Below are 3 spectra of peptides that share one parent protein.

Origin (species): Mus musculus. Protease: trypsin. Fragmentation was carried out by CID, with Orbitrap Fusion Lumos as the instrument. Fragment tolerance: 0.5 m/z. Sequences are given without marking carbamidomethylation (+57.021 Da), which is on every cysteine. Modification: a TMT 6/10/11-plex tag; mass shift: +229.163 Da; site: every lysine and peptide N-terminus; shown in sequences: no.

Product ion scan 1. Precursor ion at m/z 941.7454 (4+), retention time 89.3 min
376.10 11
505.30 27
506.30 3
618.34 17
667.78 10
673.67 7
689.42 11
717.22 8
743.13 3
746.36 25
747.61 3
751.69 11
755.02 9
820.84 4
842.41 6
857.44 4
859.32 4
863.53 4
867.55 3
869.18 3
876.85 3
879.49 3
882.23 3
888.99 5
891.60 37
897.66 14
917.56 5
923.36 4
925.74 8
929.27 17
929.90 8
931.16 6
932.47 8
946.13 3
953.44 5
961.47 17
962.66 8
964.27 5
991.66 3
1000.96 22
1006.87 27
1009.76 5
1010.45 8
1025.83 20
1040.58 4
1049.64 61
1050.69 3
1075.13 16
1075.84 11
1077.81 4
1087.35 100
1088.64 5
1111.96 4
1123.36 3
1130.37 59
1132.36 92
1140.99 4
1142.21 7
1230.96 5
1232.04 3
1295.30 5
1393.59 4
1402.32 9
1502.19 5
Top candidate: AISEHVEDAGVHSGDATLMLPTQTISQGAIEK (near certain)
Interpreted peaks:
376.10 11 y1
505.30 27 y2
506.30 3 y2 isotope
618.34 17 y3
667.78 10 n/a
673.67 7 n/a
689.42 11 y4
717.22 8 n/a
743.13 3 n/a
746.36 25 y5
747.61 3 n/a
751.69 11 y12^2+
755.02 9 b20^3+
820.84 4 n/a
842.41 6 n/a
857.44 4 y6-17
859.32 4 n/a
863.53 4 n/a
867.55 3 b15^2+
869.18 3 n/a
876.85 3 n/a
879.49 3 n/a
882.23 3 n/a
888.99 5 n/a
891.60 37 n/a
897.66 14 b24^3+
917.56 5 n/a
923.36 4 n/a
925.74 8 n/a
929.27 17 n/a
929.90 8 n/a
931.16 6 n/a
932.47 8 n/a
946.13 3 n/a
953.44 5 b17^2+
961.47 17 y7
962.66 8 y7 isotope
964.27 5 n/a
991.66 3 n/a
1000.96 22 b18-18^2+ or b27-18^3+
1006.87 27 b27^3+ or y17-18^2+
1009.76 5 n/a
1010.45 8 n/a
1025.83 20 b28^3+
1040.58 4 n/a
1049.64 61 b29^3+
1050.69 3 n/a
1075.13 16 n/a
1075.84 11 b19^2+
1077.81 4 n/a
1087.35 100 b30^3+
1088.64 5 n/a
1111.96 4 n/a
1123.36 3 n/a
1130.37 59 b31^3+
1132.36 92 b20^2+
1140.99 4 n/a
1142.21 7 n/a
1230.96 5 n/a
1232.04 3 n/a
1295.30 5 b23^2+
1393.59 4 n/a
1402.32 9 b25^2+
1502.19 5 n/a

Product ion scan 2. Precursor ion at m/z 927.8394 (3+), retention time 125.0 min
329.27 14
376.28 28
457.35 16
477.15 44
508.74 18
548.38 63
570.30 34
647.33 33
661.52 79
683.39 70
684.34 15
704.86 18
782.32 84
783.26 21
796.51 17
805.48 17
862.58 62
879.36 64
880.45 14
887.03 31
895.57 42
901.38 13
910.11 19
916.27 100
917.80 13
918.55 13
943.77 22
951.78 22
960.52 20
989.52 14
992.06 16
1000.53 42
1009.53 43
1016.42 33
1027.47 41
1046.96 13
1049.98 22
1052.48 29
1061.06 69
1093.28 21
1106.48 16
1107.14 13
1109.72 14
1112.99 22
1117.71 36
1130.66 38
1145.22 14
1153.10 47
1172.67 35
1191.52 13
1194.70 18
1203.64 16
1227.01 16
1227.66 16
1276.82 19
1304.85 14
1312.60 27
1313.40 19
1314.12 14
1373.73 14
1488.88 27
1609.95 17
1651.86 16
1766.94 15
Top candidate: VAGLLVLNYSNDYNHW(diox)LATK (very likely)
Interpreted peaks:
329.27 14 b1
376.28 28 y1
457.35 16 b3
477.15 44 y2
508.74 18 y6^2+
548.38 63 y3
570.30 34 b4
647.33 33 y8^2+
661.52 79 y4
683.39 70 b5
684.34 15 b5 isotope
704.86 18 y9^2+
782.32 84 b6
783.26 21 b6 isotope
796.51 17 y11-18^2+
805.48 17 y11^2+
862.58 62 n/a
879.36 64 y5
880.45 14 y5 isotope
887.03 31 y12^2+
895.57 42 b7
901.38 13 n/a
910.11 19 n/a
916.27 100 n/a
917.80 13 n/a
918.55 13 n/a
943.77 22 y13^2+ or b15-17^2+
951.78 22 b15^2+
960.52 20 n/a
989.52 14 n/a
992.06 16 n/a
1000.53 42 y14^2+
1009.53 43 b8
1016.42 33 y6
1027.47 41 n/a
1046.96 13 n/a
1049.98 22 y15^2+
1052.48 29 b16-17^2+ or b16-18^2+
1061.06 69 b16^2+
1093.28 21 n/a
1106.48 16 y16^2+
1107.14 13 n/a
1109.72 14 n/a
1112.99 22 n/a
1117.71 36 b17^2+
1130.66 38 y7
1145.22 14 n/a
1153.10 47 b18^2+
1172.67 35 b9
1191.52 13 y18^2+
1194.70 18 b19-18^2+
1203.64 16 b19^2+
1227.01 16 y19^2+
1227.66 16 n/a
1276.82 19 n/a
1304.85 14 n/a
1312.60 27 n/a
1313.40 19 n/a
1314.12 14 n/a
1373.73 14 b11
1488.88 27 b12
1609.95 17 y11
1651.86 16 b13
1766.94 15 n/a

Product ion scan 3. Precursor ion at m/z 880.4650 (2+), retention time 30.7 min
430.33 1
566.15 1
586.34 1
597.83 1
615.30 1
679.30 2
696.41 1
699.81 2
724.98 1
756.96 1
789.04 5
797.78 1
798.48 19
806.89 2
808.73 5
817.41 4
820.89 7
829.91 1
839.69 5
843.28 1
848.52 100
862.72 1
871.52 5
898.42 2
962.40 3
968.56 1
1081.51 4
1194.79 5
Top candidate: AERPDGLILGM(ox)GGQT (near certain)
Interpreted peaks:
430.33 1 n/a
566.15 1 n/a
586.34 1 n/a
597.83 1 n/a
615.30 1 n/a
679.30 2 n/a
696.41 1 n/a
699.81 2 n/a
724.98 1 n/a
756.96 1 n/a
789.04 5 n/a
797.78 1 n/a
798.48 19 b5
806.89 2 n/a
808.73 5 n/a
817.41 4 n/a
820.89 7 b14^2+
829.91 1 n/a
839.69 5 n/a
843.28 1 n/a
848.52 100 n/a
862.72 1 n/a
871.52 5 parent-18^2+
898.42 2 n/a
962.40 3 y10
968.56 1 n/a
1081.51 4 b8
1194.79 5 b9

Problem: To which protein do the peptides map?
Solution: Carbamoyl-phosphate synthase [ammonia], mitochondrial (Cps1, Q8C196).

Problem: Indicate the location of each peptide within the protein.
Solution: VAGLLVLNYSNDYNHWLATK (128-147), AERPDGLILGMGGQT (498-512), AISEHVEDAGVHSGDATLMLPTQTISQGAIEK (1191-1222).

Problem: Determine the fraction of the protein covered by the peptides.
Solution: Sequence coverage: 67/1500 residues, 4%.